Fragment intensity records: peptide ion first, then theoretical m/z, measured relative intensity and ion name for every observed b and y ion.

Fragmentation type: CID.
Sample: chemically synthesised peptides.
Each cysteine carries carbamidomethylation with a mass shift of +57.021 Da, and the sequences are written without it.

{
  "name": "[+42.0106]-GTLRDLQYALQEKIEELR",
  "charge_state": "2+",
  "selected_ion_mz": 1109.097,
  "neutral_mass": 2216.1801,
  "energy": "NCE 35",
  "peaks": [[314.171, 20, "b3"], [417.246, 230, "y3"], [470.272, 190, "b4"], [530.775, 20, "b9++"], [546.288, 150, "y4"], [579.330, 10, "y9++"], [585.299, 729, "b5"], [587.317, 20, "b10++"], [614.848, 20, "y10++"], [659.372, 170, "y5"], [696.380, 50, "y11++"], [698.383, 130, "b6"], [715.867, 40, "b12++"], [760.409, 20, "y12++"], [779.915, 10, "b13++"], [787.467, 939, "y6"], [816.951, 60, "y13++"], [826.442, 390, "b7"], [836.457, 170, "b14++"], [874.465, 50, "y14++"], [900.978, 60, "b15++"], [916.510, 230, "y7"], [952.515, 110, "y15++"], [965.499, 100, "b16++"], [989.505, 340, "b8"], [1009.057, 150, "y16++"], [1022.042, 90, "b17++"], [1044.568, 320, "y8"], [1059.581, 110, "y17++"], [1060.542, 519, "b9"], [1157.652, 390, "y9"], [1173.626, 539, "b10"], [1228.690, 579, "y10"], [1301.685, 450, "b11"], [1391.753, 539, "y11"], [1430.727, 999, "b12"], [1519.812, 220, "y12"], [1558.822, 280, "b13"], [1632.896, 789, "y13"], [1671.906, 70, "b14"], [1747.922, 290, "y14"], [1800.949, 360, "b15"], [1929.992, 549, "b16"]]
}

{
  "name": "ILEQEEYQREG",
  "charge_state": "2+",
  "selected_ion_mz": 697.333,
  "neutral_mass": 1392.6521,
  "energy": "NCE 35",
  "peaks": [[227.175, 110, "b2"], [356.218, 90, "b3"], [361.183, 450, "y3"], [484.277, 80, "b4"], [489.242, 360, "y4"], [519.728, 30, "y8++"], [584.249, 190, "y9++"], [595.296, 360, "b9++"], [613.319, 160, "b5"], [640.791, 90, "y10++"], [652.305, 460, "y5"], [659.817, 999, "b10++"], [742.362, 150, "b6"], [781.348, 330, "y6"], [905.425, 150, "b7"], [910.390, 320, "y7"], [1033.484, 230, "b8"], [1038.449, 290, "y8"], [1167.491, 340, "y9"], [1189.585, 140, "b9"], [1280.575, 20, "y10"]]
}

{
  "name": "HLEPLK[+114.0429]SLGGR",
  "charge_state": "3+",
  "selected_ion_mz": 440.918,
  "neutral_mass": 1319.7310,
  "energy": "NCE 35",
  "peaks": [[175.119, 20, "y1"], [232.140, 30, "y2"], [245.143, 10, "y5++"], [251.150, 90, "b2"], [289.162, 440, "y3"], [366.212, 300, "y6++"], [380.193, 240, "b3"], [402.246, 290, "y4"], [416.737, 350, "b6++"], [460.253, 50, "b7++"], [471.280, 170, "y8++"], [477.246, 60, "b4"], [489.278, 999, "y5"], [516.795, 160, "b8++"], [535.801, 20, "y9++"], [545.306, 20, "b9++"], [590.330, 490, "b5"], [592.343, 50, "y10++"], [731.416, 50, "y6"], [832.468, 10, "b6"]]
}

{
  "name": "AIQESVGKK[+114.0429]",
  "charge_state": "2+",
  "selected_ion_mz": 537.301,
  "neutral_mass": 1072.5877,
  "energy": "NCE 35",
  "peaks": [[185.128, 150, "b2"], [261.156, 30, "y1"], [313.187, 170, "b3"], [316.690, 10, "y5++"], [381.211, 40, "y6++"], [389.251, 160, "y2"], [407.227, 50, "b8++"], [442.230, 160, "b4"], [445.241, 999, "y7++"], [446.272, 779, "y3"], [501.783, 160, "y8++"], [529.262, 410, "b5"], [545.341, 270, "y4"], [628.330, 130, "b6"], [632.373, 609, "y5"], [685.352, 50, "b7"], [761.415, 679, "y6"], [813.446, 20, "b8"], [889.474, 609, "y7"]]
}